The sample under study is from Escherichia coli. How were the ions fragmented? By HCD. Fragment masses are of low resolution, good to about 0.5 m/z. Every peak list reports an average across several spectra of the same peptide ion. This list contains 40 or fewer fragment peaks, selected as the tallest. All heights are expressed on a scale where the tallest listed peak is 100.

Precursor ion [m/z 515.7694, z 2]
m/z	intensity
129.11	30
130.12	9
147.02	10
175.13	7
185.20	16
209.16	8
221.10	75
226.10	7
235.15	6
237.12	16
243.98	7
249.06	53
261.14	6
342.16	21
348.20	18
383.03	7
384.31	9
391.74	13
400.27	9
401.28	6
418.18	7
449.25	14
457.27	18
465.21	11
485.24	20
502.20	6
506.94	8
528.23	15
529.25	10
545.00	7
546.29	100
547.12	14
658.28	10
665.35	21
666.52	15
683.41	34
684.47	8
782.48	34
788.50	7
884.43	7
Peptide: TFVHPTSNK 0.99
Modifications: none; Matched intensity: 76%; Cleavages seen: 7 of 8; Protein: Type I restriction enzyme EcoKI methylase subunit (hsdM, P08957); Taxon: Escherichia coli; Order not shown by the fragments: T6-S7
Explained peaks: {"y1+": 147.02, "y2+": 261.14, "y4+": 449.25, "y5+": 546.29, "y6+": 683.41, "y7+": 782.48, "y7++": 391.74, "y8++": 465.21, "b2+": 249.06, "b4+": 485.24, "b8+": 884.43, "y1-H2O+": 129.11, "y5-H2O+": 528.23, "a2+": 221.10, "a4+": 457.27, "y6++ or b6++": 342.16, "y3+ or b3+": 348.20, "b6-H2O+ or y6-H2O+": 665.35, "precursor-H2O++": 506.94, "y5+ iso1": 547.12, "y6+ iso1": 684.47}